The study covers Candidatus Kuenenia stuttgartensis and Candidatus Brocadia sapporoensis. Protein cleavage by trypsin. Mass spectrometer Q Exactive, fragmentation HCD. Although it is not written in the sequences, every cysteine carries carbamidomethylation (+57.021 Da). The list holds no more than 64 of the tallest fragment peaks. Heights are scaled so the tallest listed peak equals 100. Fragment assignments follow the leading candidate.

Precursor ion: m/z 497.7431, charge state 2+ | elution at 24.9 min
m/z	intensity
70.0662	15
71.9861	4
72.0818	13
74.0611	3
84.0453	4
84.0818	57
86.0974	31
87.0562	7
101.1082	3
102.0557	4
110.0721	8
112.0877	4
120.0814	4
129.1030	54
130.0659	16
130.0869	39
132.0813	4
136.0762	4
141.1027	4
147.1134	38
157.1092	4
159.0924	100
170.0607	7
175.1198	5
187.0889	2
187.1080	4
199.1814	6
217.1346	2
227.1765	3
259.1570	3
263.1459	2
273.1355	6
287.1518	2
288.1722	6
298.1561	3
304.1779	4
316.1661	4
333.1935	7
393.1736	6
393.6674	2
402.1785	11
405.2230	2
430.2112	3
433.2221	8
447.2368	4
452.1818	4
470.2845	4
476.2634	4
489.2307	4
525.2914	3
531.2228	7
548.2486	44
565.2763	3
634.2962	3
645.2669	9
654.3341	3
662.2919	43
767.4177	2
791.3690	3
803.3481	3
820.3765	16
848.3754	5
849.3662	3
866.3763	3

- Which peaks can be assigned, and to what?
  147.1134 → y1 +K
333.1935 → y2 +W
447.2368 → y3 +N
304.1779 → b2 +RF
433.2221 → b3 +E
548.2486 → b4 +D
662.2919 → b5 +N
848.3754 → b6 +W
129.1030 → y1-H2O
130.0869 → y1-NH3
316.1661 → y2-NH3
430.2112 → y3-NH3
287.1518 → b2-NH3
531.2228 → b4-NH3
645.2669 → b5-NH3
405.2230 → a3
634.2962 → a5
820.3765 → a6
489.2307 → parent-NH3(2+)
84.0453 → immonium E-H2O
84.0818 → immonium K-NH3
87.0562 → immonium N
101.1082 → immonium K
102.0557 → immonium E
112.0877 → immonium R-NH3
120.0814 → immonium F
159.0924 → immonium W

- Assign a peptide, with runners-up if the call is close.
  * RFEDNWK [99%]

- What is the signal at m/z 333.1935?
  m/z 333.1935: y2, the last 2 residues (WK), charge 1+.

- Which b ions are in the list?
  b2, b3, b4, b5 and b6.